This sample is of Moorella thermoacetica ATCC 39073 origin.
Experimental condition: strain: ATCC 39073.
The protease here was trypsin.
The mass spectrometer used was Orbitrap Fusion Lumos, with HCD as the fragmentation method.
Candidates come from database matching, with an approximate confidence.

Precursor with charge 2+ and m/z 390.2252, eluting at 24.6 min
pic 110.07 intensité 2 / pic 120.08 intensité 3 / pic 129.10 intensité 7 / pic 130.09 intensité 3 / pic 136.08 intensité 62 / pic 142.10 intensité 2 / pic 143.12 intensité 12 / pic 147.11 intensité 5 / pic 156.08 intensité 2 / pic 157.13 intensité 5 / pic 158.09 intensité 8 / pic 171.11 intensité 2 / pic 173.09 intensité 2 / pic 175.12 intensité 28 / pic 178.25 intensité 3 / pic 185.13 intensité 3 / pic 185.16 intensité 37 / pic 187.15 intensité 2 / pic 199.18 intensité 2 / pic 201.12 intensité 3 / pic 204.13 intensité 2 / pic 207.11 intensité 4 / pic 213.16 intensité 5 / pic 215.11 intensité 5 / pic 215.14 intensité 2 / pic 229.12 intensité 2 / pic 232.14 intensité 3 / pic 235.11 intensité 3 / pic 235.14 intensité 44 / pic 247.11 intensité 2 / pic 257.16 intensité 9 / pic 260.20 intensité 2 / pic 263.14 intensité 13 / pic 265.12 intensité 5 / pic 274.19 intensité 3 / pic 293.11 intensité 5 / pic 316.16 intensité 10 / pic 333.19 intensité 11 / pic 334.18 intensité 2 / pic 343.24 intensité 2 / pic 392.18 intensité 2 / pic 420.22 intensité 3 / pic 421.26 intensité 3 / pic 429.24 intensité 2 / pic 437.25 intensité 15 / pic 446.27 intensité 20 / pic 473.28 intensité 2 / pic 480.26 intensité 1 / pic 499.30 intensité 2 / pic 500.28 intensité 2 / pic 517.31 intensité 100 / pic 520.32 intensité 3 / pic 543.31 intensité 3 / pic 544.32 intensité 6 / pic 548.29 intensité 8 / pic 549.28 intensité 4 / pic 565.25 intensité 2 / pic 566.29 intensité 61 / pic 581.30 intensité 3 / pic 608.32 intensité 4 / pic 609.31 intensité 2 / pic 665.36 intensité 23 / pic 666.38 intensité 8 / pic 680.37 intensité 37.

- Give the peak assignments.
  136.08: immonium Y
157.13: internal AL-CO
158.09: y1-NH3
175.12: y1
185.13: internal AL
187.15: internal LT-CO
207.11: internal YA-CO
215.11: y2-NH3
215.14: internal LT
232.14: y2
235.11: internal YA
235.14: a2
263.14: b2
333.19: y3
334.18: b3
446.27: y4
499.30: y5-H2O
500.28: y5-NH3
517.31: y5
680.37: y6

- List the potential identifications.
    VYALTGR | 99%

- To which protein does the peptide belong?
  Dissimilatory sulfite reductase beta subunit (Moth_1629, Q2RI08), residues 76 to 82; number of other genes with the same peptide: 1.

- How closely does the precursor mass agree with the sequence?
  The m/z calculates to 390.2241, so the error is +2.7 ppm.

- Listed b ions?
  b2 and b3.